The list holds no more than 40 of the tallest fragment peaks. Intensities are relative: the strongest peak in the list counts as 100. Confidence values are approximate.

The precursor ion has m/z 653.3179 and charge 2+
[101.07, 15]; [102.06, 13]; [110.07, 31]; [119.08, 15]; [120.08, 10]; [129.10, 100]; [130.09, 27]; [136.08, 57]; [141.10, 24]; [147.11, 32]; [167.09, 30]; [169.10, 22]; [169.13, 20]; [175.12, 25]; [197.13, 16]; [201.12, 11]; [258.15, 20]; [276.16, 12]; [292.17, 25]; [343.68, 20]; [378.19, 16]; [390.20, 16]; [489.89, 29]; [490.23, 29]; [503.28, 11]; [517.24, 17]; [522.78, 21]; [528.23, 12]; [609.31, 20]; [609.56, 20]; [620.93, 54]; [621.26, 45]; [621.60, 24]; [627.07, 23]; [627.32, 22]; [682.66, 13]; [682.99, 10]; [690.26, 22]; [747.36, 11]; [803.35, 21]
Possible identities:
1) TC[Carbamidomethyl]H[Carbamidomethyl]SFIINEK | 0.65
2) [Carbamidomethyl]-TC[Carbamidomethyl]HSFIINEK | 0.10
3) something else | 0.25
Measured neutral mass: 1304.621 Da
Peak identities (first sequence): {"147.11": "y_1", "276.16": "y_2", "390.20": "y_3", "503.28": "y_4", "522.78": "y_8^2", "690.26": "b_5", "803.35": "b_6", "129.10": "y_1-H2O", "130.09": "y_1-NH3", "258.15": "y_2-H2O", "102.06": "imm E", "110.07": "imm H", "120.08": "imm F"}

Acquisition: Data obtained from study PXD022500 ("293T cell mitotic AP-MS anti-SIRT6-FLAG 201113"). In terms of species, the sample is from Homo sapiens. The study asks how SIRT6 and the anaphase-promoting complex (APC/C) regulate each other during mitosis. HEK293T cells stably expressing FLAG-tagged SIRT6 or an empty vector were arrested in mitosis with paclitaxel, and anti-FLAG immunoprecipitates were analysed by affinity purification mass spectrometry to find SIRT6 interaction partners. Experimental condition: strain: HEK293T; material: cells; treatment: paclitaxel (mitotic arrest); time: mitosis; medium: DMEM with 10% fetal bovine serum; extract: anti-FLAG immunoprecipitation, in-gel digest. Protease used: trypsin. Mass spectrometer Q Exactive HF, fragmentation HCD.